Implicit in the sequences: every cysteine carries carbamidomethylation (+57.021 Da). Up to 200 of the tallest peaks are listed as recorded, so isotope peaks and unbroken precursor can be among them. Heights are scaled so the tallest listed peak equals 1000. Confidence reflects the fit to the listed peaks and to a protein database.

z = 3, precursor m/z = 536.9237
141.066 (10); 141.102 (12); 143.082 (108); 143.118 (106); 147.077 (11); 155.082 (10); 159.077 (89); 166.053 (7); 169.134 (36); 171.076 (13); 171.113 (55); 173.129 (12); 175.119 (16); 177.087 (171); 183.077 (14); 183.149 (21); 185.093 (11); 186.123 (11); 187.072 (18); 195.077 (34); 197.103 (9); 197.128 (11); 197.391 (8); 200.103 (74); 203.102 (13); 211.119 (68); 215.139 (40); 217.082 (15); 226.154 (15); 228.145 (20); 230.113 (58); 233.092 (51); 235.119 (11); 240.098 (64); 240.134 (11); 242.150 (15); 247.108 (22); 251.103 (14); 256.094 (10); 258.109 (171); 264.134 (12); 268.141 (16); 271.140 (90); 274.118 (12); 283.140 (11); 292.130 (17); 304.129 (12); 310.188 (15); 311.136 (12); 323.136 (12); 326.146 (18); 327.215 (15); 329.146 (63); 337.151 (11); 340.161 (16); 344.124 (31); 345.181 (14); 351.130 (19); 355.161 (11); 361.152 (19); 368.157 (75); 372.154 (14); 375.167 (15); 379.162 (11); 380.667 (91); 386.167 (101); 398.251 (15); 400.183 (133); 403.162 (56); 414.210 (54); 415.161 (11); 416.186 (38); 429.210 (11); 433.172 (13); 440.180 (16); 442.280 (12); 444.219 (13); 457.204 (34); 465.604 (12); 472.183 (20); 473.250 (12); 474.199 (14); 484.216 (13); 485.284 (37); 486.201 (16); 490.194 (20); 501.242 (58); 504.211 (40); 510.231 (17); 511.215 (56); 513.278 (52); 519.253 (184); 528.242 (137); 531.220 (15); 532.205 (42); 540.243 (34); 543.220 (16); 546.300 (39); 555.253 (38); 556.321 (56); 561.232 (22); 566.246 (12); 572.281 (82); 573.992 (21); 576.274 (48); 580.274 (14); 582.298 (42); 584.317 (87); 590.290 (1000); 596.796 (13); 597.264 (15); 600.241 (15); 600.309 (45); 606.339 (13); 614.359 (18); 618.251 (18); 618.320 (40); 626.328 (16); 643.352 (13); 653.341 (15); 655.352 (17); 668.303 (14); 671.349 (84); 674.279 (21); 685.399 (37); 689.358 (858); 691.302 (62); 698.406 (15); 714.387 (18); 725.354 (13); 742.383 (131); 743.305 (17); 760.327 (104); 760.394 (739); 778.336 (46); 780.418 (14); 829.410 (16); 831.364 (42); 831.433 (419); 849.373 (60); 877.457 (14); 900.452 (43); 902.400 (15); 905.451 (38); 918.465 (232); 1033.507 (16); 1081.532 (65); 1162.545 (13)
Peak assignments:
  177.09 y2+
  519.25 y5+
  590.29 y6+
  689.36 y7+
  345.18 y7++
  760.39 y8+
  831.43 y9+
  918.47 y10+
  1081.53 y11+
  143.08 b2+
  271.14 b3+
  400.18 b4+
  528.24 b5+
  691.30 b6+
  778.34 b7+
  849.37 b8+
  159.08 y2-H2O+
  501.24 y5-H2O+
  572.28 y6-H2O+
  671.35 y7-H2O+
  742.38 y8-H2O+
  900.45 y10-H2O+
  510.23 b5-H2O+
  511.22 b5-NH3+
  674.28 b6-NH3+
  760.33 b7-H2O+
  831.36 b8-H2O+
  902.40 b9-H2O+
  143.12 internal-AV-CO
  171.11 internal-AV
  187.07 internal-GE
  200.10 internal-AQ
  217.08 internal-ES
  228.15 internal-AR
  230.11 internal-SAA
  233.09 internal-YS-H2O
  240.10 internal-QE-H2O
  242.15 internal-AAV
  251.10 internal-YS
  258.11 internal-QE
  264.13 internal-QY-CO
  292.13 internal-QY
  311.14 internal-AQE-H2O
  327.22 internal-VAR
  329.15 internal-AQE
  361.15 internal-QYS-H2O
  368.16 internal-QEQ-H2O
  379.16 internal-QYS
  386.17 internal-QEQ
  398.25 internal-AVAR
  414.21 internal-ARGE
  457.20 internal-AQEQ
First choice: AAQEQYSAAVARGESA, probability 99%
Calculated mass: 1607.7540 Da; Precursor error: -2.9 ppm; Intensity explained: 75%; Cleavages seen: 11 of 15; Protein: Inter-alpha-trypsin inhibitor heavy chain H4 (ITIH4, Q3T052); Protein positions: 101-116; Taxon: Bos taurus; Neutral mass: 1607.749 Da; Order not fixed by the main ion series: R12-E14, S15-A16

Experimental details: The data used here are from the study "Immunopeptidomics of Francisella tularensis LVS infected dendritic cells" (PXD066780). Was there a digestion step? No, the peptides were measured without protease treatment. The measurements were made on Q Exactive.